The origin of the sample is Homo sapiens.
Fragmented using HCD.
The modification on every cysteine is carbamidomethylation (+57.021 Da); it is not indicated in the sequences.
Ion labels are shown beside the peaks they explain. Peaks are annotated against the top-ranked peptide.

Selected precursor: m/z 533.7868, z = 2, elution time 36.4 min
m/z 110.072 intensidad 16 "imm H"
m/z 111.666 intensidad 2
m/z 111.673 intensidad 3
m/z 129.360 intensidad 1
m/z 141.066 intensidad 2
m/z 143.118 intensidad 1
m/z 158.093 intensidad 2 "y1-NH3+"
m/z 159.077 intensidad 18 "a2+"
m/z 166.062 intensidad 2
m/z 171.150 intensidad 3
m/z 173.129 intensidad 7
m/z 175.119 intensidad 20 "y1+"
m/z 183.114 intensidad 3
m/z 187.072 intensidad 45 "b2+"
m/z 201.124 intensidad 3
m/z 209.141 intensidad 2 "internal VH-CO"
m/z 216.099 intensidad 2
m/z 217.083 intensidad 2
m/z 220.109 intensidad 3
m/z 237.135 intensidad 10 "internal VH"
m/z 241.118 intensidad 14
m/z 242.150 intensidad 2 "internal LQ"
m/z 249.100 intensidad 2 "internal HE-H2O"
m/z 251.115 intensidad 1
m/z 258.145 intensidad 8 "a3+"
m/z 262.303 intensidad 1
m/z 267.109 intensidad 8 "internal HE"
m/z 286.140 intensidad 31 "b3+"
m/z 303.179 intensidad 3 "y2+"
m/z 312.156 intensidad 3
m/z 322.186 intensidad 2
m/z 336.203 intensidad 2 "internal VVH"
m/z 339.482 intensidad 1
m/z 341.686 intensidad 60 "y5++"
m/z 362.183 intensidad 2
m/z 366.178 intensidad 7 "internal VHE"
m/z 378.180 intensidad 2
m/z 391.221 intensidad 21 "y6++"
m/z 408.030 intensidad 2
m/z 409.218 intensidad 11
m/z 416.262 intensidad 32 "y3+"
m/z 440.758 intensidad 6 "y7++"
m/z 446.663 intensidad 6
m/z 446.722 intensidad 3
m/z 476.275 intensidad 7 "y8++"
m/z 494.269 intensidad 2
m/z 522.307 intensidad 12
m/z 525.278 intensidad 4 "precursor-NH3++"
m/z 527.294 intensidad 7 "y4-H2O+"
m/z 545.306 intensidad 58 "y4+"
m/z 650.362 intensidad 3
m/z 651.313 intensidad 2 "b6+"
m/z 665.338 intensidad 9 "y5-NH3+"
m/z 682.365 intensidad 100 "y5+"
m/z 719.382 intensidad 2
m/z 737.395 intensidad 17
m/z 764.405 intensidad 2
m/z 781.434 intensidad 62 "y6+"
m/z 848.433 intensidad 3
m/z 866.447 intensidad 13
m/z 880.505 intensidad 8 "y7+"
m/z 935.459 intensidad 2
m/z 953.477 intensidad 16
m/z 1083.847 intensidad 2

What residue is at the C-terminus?
That is arginine (R).

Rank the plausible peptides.
1. N[Deamidated]AVVHELQR (0.99)